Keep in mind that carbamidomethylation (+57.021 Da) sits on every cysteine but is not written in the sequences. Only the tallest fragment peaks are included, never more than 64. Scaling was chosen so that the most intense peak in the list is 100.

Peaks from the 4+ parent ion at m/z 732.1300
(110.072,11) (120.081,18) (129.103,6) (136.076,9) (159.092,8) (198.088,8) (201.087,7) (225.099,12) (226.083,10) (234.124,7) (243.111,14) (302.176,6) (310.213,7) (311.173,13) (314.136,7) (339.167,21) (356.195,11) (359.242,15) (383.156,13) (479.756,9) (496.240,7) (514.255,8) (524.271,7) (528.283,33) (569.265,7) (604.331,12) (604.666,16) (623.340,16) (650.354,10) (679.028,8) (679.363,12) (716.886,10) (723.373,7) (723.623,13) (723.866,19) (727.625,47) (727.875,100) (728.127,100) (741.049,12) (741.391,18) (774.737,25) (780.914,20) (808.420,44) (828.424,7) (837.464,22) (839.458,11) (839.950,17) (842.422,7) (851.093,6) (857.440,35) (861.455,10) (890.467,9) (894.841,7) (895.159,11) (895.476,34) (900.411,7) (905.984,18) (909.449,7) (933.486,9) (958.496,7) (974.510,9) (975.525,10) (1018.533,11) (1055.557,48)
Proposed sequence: QNLFTTWSHHLQQANIQFRTDIAR
Confidence in the match: secure
Modifications: none | Elemental formula: C130H197N41O37 | Share of listed intensity explained: 58% | From protein: Cytoplasmic dynein 1 heavy chain 1 (DYNC1H1, Q14204) | Residues: 3526-3549 | Precursor neutral mass: 2924.491 Da
Ion assignments: 359.242 y(3)+ +IAR, 716.886 y(12)++, 780.914 y(13)++ +Q, 837.464 y(14)++ +L, 905.984 y(15)++ +H, 604.331 y(15)+++, 974.510 y(16)++ +H, 679.028 y(17)+++ +S, 741.049 y(18)+++ +W, 774.737 y(19)+++ +T, 808.420 y(20)+++ +T, 857.440 y(21)+++ +F, 243.111 b(2)+ +QN, 356.195 b(3)+ +L, 861.455 y(7)-NH3+, 225.099 b(2)-H2O+, 226.083 b(2)-NH3+, 339.167 b(3)-NH3+, 727.625 precursor-H2O++++, 727.875 precursor-NH3++++, 110.072 imm H, 120.081 imm F, 159.092 imm W, 604.666 y(15)+++ iso1, 679.363 y(17)+++ iso1, 728.127 precursor-NH3++++ iso1

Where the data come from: Organism of origin: Homo sapiens. Protease for the digest: trypsin. How were the ions fragmented? By HCD.